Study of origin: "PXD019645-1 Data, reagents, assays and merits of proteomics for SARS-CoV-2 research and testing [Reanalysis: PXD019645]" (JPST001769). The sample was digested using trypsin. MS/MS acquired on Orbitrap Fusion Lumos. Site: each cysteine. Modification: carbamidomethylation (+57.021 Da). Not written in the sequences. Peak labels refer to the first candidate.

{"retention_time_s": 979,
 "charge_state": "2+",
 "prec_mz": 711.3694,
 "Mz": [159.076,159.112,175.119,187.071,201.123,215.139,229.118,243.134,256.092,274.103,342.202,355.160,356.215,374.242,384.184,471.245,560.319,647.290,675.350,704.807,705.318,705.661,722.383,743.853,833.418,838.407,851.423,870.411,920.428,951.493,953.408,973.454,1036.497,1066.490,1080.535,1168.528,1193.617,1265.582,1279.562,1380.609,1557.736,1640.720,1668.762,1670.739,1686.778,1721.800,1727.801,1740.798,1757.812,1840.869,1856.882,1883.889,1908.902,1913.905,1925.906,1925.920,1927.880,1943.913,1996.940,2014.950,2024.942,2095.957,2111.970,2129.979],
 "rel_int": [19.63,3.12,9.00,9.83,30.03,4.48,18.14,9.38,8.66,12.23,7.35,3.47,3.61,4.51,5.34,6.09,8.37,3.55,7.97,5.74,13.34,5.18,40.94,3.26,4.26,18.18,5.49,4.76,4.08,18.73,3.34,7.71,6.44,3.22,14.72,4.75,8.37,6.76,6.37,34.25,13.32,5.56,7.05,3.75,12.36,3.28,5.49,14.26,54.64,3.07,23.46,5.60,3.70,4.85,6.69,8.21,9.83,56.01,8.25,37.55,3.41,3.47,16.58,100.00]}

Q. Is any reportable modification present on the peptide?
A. No modifications to list.

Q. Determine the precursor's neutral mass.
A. Taking the proton mass 1.00728 off the m/z and then multiplying by 2 gives 1420.724 Da.

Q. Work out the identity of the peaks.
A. y3 +NLK (374.242), y4 +W (560.319), y5 +D (675.350), y6 +Y (838.407), y7 +L (951.493), y8 +E (1080.535), y9 +L (1193.617), b2 +DI (229.118), b3 +L (342.202), b4 +E (471.245), a2 (201.123)

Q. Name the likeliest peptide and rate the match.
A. DILELYDWNLK
Certainty: 99%

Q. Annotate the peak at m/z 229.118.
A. The m/z 229.118 peak is b2, meaning the first 2 residues (DI), charge 1+.

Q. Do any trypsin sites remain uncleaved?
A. It has none.